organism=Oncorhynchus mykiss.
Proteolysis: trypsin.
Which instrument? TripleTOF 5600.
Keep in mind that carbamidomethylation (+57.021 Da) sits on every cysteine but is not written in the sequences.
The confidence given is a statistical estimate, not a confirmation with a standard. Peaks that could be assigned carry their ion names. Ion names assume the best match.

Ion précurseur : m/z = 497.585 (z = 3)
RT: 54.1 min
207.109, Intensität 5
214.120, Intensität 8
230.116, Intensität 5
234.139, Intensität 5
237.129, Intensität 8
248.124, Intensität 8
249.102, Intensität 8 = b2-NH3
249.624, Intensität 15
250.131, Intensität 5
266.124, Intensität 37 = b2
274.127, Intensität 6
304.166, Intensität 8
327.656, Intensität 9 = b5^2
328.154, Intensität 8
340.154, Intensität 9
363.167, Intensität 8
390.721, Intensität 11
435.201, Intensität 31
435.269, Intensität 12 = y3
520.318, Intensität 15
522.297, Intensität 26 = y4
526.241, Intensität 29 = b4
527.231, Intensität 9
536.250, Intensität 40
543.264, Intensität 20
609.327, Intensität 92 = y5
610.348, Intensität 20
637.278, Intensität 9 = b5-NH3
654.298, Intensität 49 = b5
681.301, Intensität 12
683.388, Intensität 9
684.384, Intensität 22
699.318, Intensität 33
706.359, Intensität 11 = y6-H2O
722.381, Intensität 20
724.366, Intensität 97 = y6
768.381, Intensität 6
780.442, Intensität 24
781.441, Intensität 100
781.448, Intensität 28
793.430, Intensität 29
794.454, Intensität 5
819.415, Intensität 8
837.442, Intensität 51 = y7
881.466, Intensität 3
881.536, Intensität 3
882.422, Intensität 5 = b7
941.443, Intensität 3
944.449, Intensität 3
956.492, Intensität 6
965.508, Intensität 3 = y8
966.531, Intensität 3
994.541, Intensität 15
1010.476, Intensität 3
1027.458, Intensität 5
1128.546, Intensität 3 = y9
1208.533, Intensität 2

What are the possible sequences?
  HQPYQLDSSLFR, 99%

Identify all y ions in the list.
y3, y4, y5, y6, y7, y8 and y9.

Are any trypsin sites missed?
Zero missed sites.